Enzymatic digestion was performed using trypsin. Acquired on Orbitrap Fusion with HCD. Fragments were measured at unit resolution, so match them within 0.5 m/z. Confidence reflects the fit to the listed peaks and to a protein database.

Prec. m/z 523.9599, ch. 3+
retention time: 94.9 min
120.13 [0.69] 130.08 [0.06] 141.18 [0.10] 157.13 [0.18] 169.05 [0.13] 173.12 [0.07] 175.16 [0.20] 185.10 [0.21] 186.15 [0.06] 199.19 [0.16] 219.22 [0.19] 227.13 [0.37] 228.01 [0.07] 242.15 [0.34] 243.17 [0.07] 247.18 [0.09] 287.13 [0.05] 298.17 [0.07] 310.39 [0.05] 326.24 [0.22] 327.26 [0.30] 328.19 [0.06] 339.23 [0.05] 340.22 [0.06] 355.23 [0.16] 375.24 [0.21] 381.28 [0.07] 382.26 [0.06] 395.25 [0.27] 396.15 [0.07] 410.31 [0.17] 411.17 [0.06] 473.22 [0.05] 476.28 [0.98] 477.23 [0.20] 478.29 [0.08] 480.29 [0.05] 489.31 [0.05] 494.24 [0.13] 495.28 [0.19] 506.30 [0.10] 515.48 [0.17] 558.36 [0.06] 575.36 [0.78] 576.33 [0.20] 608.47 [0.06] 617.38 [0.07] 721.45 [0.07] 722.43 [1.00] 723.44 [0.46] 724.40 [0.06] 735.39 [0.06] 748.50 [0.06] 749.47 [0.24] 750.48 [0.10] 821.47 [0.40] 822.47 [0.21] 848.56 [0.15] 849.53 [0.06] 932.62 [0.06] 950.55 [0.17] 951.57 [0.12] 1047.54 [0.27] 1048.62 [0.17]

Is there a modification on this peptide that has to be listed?
No, none.

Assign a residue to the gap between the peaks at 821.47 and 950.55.
The observed gap, 129.08, agrees with the residue mass of glutamate (E), 129.04.

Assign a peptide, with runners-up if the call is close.
IAGLPAPEVFVTAER (0.99)

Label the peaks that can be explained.
120.13 = F immonium, 157.13 = a2 or y1-18, 175.16 = y1, 185.10 = b2, 242.15 = b3, 287.13 = y2-17, 327.26 = a4, 355.23 = b4, 375.24 = y3, 476.28 = y4, 477.23 = y4 iso1, 489.31 = b10-18^2, 515.48 = y9-18^2, 558.36 = y5-17, 575.36 = y5, 576.33 = y5 iso1, 608.47 = y11^2, 722.43 = y6, 723.44 = y6 iso1, 749.47 = b8, 750.48 = b8 iso1, 821.47 = y7, 822.47 = y7 iso1, 848.56 = b9, 849.53 = b9 iso1, 932.62 = y8-18, 950.55 = y8, 951.57 = y8 iso1, 1047.54 = y9, 1048.62 = y9 iso1

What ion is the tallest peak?
m/z 722.43 = y6; the last 6 residues (FVTAER), charge 1+.